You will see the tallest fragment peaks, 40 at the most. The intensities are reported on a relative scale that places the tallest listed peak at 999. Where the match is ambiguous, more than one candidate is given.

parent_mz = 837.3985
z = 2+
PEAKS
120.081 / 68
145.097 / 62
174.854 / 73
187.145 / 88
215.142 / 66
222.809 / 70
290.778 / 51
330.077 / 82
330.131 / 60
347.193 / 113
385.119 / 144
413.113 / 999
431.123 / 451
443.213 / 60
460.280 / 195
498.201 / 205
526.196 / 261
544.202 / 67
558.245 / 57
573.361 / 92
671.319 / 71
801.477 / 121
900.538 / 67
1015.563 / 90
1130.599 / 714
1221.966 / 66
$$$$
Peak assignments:
  330.08 b3
  330.13 int DDV
  347.19 y3
  413.11 b4-H2O
  431.12 b4
  443.21 int IDDV
  460.28 y4
  526.20 b5-H2O
  544.20 b5
  573.36 y5
  801.48 y7
  900.54 y8
  1015.56 y9
  1130.60 y10
Hits:
  C(+39.99)DATIDDVIDILEAK (confidence 70%)
Neutral mass: 1672.782 Da

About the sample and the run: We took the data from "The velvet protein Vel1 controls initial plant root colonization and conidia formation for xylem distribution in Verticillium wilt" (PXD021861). The sample was prepared from Verticillium dahliae JR2. Proteins were cut into peptides with trypsin. Mass spectrometer: Q Exactive HF. Fragment peaks have been charge-reduced to 1+ wherever their charge could be determined.